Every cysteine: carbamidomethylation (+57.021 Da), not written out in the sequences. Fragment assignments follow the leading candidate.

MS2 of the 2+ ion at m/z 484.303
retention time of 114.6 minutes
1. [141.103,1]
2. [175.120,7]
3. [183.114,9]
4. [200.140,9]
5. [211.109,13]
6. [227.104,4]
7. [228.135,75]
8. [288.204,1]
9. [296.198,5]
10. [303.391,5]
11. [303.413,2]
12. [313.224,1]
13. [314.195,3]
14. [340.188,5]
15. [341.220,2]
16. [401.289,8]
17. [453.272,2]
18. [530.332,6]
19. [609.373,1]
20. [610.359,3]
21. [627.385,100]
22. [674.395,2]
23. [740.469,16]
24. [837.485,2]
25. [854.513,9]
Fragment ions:
- y1+ +R, 175.12
- y2+ +I, 288.20
- y3+ +L, 401.29
- y4+ +E, 530.33
- y5+ +P, 627.39
- y5++, 314.20
- y6+ +I, 740.47
- y7+ +N, 854.51
- b2+ +LN, 228.14
- b3+ +I, 341.22
- y5-H2O+, 609.37
- y5-NH3+, 610.36
- y7-NH3+, 837.49
- b2-NH3+, 211.11
- a2+, 200.14
- a3+, 313.22
- internal PE, 227.10
- internal IPE, 340.19
- internal IPEL, 453.27
Sequence: LNIPELIR
Confidence: confident, 99%
Mods: none | Share of listed intensity explained: 92% | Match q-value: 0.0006 | Peptide ends: one end was not made by the enzyme

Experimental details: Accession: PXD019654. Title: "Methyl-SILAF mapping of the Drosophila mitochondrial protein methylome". Organism(s): Drosophila melanogaster. Digestion protease: trypsin. The data were collected using HCD fragmentation.